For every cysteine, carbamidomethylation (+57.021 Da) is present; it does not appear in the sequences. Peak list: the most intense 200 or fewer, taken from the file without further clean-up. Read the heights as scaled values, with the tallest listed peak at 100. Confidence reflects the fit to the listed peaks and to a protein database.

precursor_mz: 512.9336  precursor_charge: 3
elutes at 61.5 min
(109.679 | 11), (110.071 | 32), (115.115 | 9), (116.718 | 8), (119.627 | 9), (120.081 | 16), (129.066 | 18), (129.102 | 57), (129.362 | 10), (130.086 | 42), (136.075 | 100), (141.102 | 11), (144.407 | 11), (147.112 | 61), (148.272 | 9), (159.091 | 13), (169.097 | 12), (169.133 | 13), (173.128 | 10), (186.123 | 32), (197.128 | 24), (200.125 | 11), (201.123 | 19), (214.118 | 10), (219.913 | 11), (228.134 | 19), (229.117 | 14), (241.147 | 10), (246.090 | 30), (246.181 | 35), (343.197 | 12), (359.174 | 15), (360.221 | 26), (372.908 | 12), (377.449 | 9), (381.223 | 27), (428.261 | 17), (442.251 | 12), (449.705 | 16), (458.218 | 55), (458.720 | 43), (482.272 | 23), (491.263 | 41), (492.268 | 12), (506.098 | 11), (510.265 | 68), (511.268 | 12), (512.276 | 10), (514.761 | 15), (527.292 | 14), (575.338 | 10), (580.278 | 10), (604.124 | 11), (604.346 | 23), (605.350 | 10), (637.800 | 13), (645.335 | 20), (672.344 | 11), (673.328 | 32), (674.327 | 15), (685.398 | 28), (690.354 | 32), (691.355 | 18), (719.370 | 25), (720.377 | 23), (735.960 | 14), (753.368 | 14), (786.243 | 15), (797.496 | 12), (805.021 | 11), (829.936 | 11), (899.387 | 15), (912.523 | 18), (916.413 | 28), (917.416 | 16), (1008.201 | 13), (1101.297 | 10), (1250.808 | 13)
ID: QIREYQDLMNVK, medium; alternatively QLREYQDLMNVK, very low
Mass alone cannot separate the I and L versions.
Ions assigned (top candidate): 147.112 -> y1, 246.181 -> y2, 360.221 -> y3, 491.263 -> y4, 604.346 -> y5, 719.370 -> y6, 527.292 -> b4, 690.354 -> b5, 129.102 -> y1-H2O, 130.086 -> y1-NH3, 343.197 -> y3-NH3, 381.223 -> b3-NH3, 510.265 -> b4-NH3, 672.344 -> b5-H2O, 673.328 -> b5-NH3, 916.413 -> b7-NH3, 458.218 -> b7-H2O++, 514.761 -> b8-H2O++, 580.278 -> b9-H2O++, 186.123 -> int(NV-CO), 201.123 -> int(DL-CO), 214.118 -> int(NV), 229.117 -> int(DL), 246.090 -> int(MN), 359.174 -> int(LMN), 136.075 -> imm(Y), 458.720 -> b7-H2O++ isotope, 492.268 -> y4 isotope, 511.268 -> b4-NH3 isotope, 605.350 -> y5 isotope, 674.327 -> b5-NH3 isotope, 691.355 -> b5 isotope, 720.377 -> y6 isotope, 917.416 -> b7-NH3 isotope

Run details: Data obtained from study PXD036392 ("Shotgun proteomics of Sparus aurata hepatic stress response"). Organism: Sparus aurata. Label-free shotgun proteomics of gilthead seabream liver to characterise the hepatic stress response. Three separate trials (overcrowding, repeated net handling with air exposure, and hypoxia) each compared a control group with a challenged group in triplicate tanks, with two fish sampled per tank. Experimental condition: material: liver; trial: overcrowding; time: 54 days. Protease: trypsin. The instrument was Q Exactive.